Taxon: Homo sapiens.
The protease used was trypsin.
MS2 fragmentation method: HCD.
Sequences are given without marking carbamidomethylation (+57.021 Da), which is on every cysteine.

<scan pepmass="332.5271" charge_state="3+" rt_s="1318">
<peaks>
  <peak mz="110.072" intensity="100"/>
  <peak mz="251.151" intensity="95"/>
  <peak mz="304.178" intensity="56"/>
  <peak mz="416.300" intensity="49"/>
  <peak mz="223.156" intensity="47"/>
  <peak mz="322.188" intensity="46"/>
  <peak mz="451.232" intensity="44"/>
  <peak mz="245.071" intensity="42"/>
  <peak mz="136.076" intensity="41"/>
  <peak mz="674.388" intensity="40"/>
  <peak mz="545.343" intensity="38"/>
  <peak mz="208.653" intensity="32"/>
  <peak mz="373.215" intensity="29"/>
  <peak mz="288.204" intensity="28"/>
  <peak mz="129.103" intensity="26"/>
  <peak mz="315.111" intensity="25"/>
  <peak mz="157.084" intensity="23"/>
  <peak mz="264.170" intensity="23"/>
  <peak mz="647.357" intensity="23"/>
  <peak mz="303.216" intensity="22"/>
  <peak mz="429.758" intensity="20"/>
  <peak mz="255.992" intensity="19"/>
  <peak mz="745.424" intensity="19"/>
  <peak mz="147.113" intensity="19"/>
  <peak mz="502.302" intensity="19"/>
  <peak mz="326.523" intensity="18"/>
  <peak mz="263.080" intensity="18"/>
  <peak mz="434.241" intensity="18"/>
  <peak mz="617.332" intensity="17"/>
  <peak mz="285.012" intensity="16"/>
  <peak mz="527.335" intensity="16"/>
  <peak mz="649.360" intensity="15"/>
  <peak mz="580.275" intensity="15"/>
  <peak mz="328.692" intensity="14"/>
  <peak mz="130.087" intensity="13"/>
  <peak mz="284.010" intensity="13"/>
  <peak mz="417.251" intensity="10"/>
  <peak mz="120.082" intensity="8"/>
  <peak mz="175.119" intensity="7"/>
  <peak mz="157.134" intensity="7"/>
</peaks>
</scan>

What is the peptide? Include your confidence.
HLAEELRK
Reliability: almost certain, 99%
Not ruled out: none close

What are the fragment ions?
110.072 immonium H | 129.103 y1-H2O | 130.087 y1-NH3 | 147.113 y1 | 208.653 y3++ | 223.156 a2 | 251.151 b2 | 264.170 y4-H2O++ | 303.216 y2 | 304.178 b3-H2O | 322.188 b3 | 326.523 precursor-H2O+++ | 328.692 y5-H2O++ | 373.215 y6++ | 416.300 y3 | 429.758 y7++ | 451.232 b4 | 527.335 y4-H2O | 545.343 y4 | 580.275 b5 | 674.388 y5 | 745.424 y6

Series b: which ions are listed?
b2, b3, b4 and b5.

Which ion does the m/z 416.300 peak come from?
The ion y3 gives the peak at m/z 416.300; it corresponds to the last 3 residues (LRK), charge 1+.

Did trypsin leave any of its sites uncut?
Missed cleavage count: 1; located after R7.